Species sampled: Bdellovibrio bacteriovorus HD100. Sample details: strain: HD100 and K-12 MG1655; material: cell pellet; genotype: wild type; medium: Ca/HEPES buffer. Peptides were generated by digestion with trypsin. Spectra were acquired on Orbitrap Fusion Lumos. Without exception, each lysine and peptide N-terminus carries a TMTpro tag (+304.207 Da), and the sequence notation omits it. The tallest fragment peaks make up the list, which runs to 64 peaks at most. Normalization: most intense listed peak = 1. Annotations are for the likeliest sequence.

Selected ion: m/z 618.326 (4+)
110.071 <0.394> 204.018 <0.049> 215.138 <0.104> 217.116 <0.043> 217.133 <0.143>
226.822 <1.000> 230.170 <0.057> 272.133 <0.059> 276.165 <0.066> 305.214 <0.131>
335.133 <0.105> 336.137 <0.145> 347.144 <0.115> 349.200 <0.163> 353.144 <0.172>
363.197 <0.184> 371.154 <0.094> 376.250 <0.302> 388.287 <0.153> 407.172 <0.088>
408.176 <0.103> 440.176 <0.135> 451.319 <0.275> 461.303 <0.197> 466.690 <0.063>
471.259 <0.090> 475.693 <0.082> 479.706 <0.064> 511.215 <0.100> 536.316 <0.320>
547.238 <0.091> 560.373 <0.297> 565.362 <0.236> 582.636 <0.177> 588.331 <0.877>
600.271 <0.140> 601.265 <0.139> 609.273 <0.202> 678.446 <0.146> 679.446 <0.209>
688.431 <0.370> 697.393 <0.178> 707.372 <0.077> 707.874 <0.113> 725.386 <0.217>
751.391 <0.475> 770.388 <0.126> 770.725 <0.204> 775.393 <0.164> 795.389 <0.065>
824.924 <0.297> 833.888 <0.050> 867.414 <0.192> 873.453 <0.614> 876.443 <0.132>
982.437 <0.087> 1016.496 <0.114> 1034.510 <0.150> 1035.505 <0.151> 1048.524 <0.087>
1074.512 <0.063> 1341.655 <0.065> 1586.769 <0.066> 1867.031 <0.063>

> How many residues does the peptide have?
Length: 16 residues.

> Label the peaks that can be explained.
276.165: y2 +TR | 536.316: y4 +FL | 867.414: y7 +ESD | 982.437: y8 +D | 707.874: y9^2 +K | 751.391: y10^2 +S | 824.924: y11^2 +F | 873.453: y12^2 +P | 582.636: y12^3 | 376.250: b1 +A | 588.331: b3 +PD | 725.386: b4 +H | 363.197: b4^2 | 707.372: b4-H2O | 697.393: a4 | 110.071: imm H | 305.214: cleaved tag

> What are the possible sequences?
  APDHPFSKDESDFLTR: secure, 99%

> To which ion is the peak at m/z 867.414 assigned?
m/z 867.414 = y7; the last 7 residues (ESDFLTR), charge 1+.